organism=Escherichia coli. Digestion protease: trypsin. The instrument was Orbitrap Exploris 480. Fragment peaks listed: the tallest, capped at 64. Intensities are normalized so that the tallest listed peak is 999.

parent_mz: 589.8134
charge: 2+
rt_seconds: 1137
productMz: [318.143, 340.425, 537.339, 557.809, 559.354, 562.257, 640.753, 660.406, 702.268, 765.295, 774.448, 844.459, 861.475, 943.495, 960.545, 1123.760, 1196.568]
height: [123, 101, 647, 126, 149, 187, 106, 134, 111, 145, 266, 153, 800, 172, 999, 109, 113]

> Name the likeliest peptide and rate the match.
AM(+15.99)VSNTATVLR (99%)

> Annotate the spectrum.
960.545: y(9); 861.475: y(8); 774.448: y(7); 844.459: y(8)-NH3; 559.354: y(5); 660.406: y(6); 557.809: precursor-CH4SO²⁺; 318.143: b(3)

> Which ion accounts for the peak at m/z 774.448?
For m/z 774.448, the assignment is y(7): the last 7 residues (NTATVLR), charge 1+.

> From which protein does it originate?
Magnesium-transporting ATPase, P-type 1 (mgtA, P0ABB9), residues 151 to 161.

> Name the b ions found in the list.
b3.